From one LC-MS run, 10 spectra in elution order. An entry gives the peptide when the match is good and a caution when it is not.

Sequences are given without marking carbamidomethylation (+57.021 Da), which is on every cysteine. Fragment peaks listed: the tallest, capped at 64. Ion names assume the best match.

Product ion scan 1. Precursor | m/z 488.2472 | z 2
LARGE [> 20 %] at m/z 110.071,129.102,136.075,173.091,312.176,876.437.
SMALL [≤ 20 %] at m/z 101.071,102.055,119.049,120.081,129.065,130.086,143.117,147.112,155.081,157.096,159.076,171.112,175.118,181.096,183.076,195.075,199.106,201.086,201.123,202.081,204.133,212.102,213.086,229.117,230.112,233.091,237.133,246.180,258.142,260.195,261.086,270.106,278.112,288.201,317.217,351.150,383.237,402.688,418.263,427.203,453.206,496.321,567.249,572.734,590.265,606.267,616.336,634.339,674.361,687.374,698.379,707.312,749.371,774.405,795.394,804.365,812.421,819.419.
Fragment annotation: 147.11: y1+ +K, 246.18: y2+ +V, 383.24: y3+ +H, 496.32: y4+ +L, 698.38: y6+ +SD, 812.42: y7+ +N, 278.11: b2+ +YN, 129.10: y1-H2O+, 130.09: y1-NH3+, 795.39: y7-NH3+, 261.09: b2-NH3+, 453.21: internal SDLH, 110.07: immonium H, 136.08: immonium Y
Top candidate: YNSDLHVK
Confidence: 95%

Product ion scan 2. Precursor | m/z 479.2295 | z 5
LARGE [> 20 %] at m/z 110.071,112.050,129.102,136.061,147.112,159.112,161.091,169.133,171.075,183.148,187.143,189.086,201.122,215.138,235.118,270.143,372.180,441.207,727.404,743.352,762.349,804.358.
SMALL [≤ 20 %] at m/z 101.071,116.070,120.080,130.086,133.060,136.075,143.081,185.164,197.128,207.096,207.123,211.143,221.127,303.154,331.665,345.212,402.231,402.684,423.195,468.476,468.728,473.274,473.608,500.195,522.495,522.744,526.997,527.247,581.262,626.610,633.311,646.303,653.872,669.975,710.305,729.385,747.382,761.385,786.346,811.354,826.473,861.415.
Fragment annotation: 207.10: y2+ +TS, 441.21: y4+ +PH, 804.36: y7+ +PEH, 402.68: y7++, 669.98: y18+++, 189.09: b2+ +TS, 423.20: y4-H2O+, 786.35: y7-H2O+, 171.08: b2-H2O+, 270.14: b3-H2O+, 161.09: a2+, 101.07: immonium Q, 110.07: immonium H
Top candidate: TSVPIQEHGVQSSTHPEHPHTS
Confidence: 60%

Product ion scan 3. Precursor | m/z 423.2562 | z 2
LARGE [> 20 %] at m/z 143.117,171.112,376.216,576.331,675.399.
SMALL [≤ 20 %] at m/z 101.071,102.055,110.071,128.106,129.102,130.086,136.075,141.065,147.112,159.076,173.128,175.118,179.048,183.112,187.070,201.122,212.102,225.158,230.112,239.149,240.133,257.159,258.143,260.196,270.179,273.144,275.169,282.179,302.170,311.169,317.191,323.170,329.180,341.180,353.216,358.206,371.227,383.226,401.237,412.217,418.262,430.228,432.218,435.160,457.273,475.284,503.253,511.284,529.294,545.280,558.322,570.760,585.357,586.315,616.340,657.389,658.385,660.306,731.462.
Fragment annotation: 147.11: y1+ +K, 275.17: y2+ +Q, 376.22: y3+ +T, 475.28: y4+ +V, 576.33: y5+ +T, 675.40: y6+ +V, 171.11: b2+ +GI, 270.18: b3+ +V, 371.23: b4+ +T, 129.10: y1-H2O+, 130.09: y1-NH3+, 257.16: y2-H2O+, 258.14: y2-NH3+, 358.21: y3-H2O+, 457.27: y4-H2O+, 558.32: y5-H2O+, 657.39: y6-H2O+, 353.22: b4-H2O+, 143.12: a2+, 173.13: internal VT-CO, 183.11: internal VT-H2O, 201.12: internal VT, 212.10: internal TQ-H2O, 230.11: internal TQ, 302.17: internal TVT, 311.17: internal VTQ-H2O, 329.18: internal VTQ, 401.24: internal VTVT, 430.23: internal TVTQ, 101.07: immonium Q
Top candidate: GIVTVTQK
Confidence: 98%

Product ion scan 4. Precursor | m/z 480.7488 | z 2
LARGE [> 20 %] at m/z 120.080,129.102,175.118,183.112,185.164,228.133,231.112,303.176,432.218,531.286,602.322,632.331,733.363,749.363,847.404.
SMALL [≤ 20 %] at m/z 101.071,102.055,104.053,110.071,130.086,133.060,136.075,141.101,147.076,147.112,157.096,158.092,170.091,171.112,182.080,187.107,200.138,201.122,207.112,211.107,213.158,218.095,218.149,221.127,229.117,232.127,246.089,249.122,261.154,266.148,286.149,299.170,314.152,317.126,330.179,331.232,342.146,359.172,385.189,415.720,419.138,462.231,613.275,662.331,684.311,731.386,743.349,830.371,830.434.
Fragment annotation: 175.12: y1+ +R, 303.18: y2+ +Q, 432.22: y3+ +E, 531.29: y4+ +V, 266.15: y4++, 602.32: y5+ +A, 733.36: y6+ +M, 847.40: y7+ +N, 228.13: b2+ +IN, 359.17: b3+ +M, 158.09: y1-NH3+, 286.15: y2-NH3+, 830.37: y7-NH3+, 211.11: b2-NH3+, 342.15: b3-NH3+, 200.14: a2+, 171.11: internal AV, 201.12: internal VE-CO, 218.10: internal NM-CO, 229.12: internal VE, 246.09: internal NM, 317.13: internal NMA, 101.07: immonium Q, 102.06: immonium E, 104.05: immonium M
Top candidate: INMAVEQR
Confidence: 98%

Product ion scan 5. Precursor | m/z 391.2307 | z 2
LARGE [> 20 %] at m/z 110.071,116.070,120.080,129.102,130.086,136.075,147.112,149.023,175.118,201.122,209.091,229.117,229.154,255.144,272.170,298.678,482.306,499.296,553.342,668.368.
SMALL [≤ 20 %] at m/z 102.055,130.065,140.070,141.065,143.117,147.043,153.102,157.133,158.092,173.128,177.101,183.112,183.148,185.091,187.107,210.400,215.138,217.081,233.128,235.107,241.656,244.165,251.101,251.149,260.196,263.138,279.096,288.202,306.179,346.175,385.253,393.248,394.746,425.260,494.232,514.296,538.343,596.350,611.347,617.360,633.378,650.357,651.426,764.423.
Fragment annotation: 175.12: y1+ +R, 272.17: y2+ +P, 385.25: y3+ +I, 482.31: y4+ +P, 241.66: y4++, 553.34: y5+ +A, 668.37: y6+ +D, 229.12: b2+ +ID, 158.09: y1-NH3+, 255.14: y2-NH3+, 650.36: y6-H2O+, 201.12: a2+
Top candidate: IDAPIPR
Confidence: 95%

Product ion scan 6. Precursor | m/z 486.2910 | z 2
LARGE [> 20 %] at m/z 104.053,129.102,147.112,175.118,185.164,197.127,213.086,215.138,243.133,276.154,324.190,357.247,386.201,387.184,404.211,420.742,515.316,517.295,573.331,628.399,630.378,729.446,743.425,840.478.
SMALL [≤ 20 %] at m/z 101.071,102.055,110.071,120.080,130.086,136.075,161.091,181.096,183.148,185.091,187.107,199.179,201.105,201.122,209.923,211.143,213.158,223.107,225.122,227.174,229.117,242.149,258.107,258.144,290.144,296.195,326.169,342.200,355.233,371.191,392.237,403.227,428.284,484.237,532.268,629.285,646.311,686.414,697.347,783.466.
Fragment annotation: 147.11: y1+ +K, 276.15: y2+ +E, 404.21: y3+ +Q, 517.30: y4+ +L, 630.38: y5+ +I, 729.45: y6+ +V, 243.13: b2+ +LE, 342.20: b3+ +V, 129.10: y1-H2O+, 130.09: y1-NH3+, 258.14: y2-H2O+, 386.20: y3-H2O+, 387.18: y3-NH3+, 840.48: y7-H2O+, 420.74: y7-H2O++, 225.12: b2-H2O+, 324.19: b3-H2O+, 215.14: a2+, 185.16: internal VI-CO, 199.18: internal IL-CO, 201.12: internal EV-CO, 213.16: internal VI, 227.17: internal IL, 229.12: internal EV, 242.15: internal LQ, 258.11: internal QE, 355.23: internal ILQ, 371.19: internal LQE, 101.07: immonium Q, 102.06: immonium E
Top candidate: LEVILQEK
Confidence: 95%

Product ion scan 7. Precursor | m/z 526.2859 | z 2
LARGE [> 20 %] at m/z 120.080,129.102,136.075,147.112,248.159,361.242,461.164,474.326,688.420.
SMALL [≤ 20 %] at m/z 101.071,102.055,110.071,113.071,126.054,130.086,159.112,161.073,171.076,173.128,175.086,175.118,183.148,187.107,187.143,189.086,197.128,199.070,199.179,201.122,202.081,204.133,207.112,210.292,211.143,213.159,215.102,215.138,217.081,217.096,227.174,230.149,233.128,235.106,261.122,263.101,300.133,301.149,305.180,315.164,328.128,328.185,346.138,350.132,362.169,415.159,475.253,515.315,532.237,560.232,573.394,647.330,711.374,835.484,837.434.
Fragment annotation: 147.11: y1+ +K, 248.16: y2+ +T, 361.24: y3+ +I, 474.33: y4+ +I, 573.39: y5+ +V, 688.42: y6+ +D, 835.48: y7+ +F, 217.08: b2+ +ES, 129.10: y1-H2O+, 130.09: y1-NH3+, 230.15: y2-H2O+, 199.07: b2-H2O+, 346.14: b3-H2O+, 461.16: b4-H2O+, 560.23: b5-H2O+, 102.06: a1+, 189.09: a2+, 187.11: internal DV-CO, 187.14: internal IT-CO, 197.13: internal IT-H2O, 199.18: internal II-CO, 207.11: internal SF-CO, 213.16: internal VI, 215.10: internal DV, 215.14: internal IT, 217.10: internal SF-H2O, 227.17: internal II, 235.11: internal SF, 263.10: internal FD, 328.19: internal DVI, 350.13: internal SFD, 362.17: internal FDV, 475.25: internal FDVI, 120.08: immonium F
Top candidate: ESFDVIITK
Confidence: 99%

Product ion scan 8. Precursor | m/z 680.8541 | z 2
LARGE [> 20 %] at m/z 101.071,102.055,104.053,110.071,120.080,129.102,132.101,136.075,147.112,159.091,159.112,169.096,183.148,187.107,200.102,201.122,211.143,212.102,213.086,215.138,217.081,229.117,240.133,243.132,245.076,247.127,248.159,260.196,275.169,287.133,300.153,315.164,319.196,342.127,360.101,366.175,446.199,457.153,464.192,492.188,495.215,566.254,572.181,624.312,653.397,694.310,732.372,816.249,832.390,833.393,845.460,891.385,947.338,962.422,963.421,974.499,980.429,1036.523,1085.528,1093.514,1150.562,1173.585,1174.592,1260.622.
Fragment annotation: 147.11: y1+ +K, 248.16: y2+ +T, 319.20: y3+ +A, 1036.52: y9+, 1150.56: y10+ +N, 624.31: y11++ +P, 211.14: b2+ +LP, 129.10: y1-H2O+, 183.15: a2+, 101.07: immonium Q, 120.08: immonium F
Top candidate: LPNFQDDVIATK
Confidence: 85%

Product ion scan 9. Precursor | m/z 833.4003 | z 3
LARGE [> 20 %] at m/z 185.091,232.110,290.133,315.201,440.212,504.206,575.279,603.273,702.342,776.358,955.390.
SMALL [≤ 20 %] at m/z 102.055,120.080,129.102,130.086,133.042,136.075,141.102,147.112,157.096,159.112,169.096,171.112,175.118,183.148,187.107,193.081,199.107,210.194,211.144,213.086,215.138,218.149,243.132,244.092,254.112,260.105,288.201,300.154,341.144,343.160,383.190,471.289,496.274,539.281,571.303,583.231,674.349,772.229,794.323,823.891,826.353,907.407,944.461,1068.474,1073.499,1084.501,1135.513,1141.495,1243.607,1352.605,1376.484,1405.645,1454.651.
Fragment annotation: no ion series assigned
Top candidate: unassigned

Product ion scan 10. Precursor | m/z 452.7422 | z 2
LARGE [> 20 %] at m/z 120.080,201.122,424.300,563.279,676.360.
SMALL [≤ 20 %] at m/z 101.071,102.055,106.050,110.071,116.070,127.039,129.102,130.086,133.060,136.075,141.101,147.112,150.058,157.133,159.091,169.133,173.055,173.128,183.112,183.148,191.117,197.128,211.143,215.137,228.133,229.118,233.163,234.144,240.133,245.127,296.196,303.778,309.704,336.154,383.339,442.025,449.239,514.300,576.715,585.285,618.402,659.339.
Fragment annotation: no ion series assigned
Top candidate: not identified

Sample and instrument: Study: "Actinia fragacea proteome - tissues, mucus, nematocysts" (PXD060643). The sample was obtained from Actinia fragacea. SDT lysis with sonication (tissues homogenised), FASP with trypsin digestion, C18 desalting; nano-LC-MS/MS on PepMap C18 column, Q Exactive HF, positive mode, data-dependent top-15 acquisition. Experimental condition: extract: SDT buffer protein extract, trypsin digest. The protein sample was treated with trypsin for digestion. The spectra come from Q Exactive HF, and fragmentation was by HCD.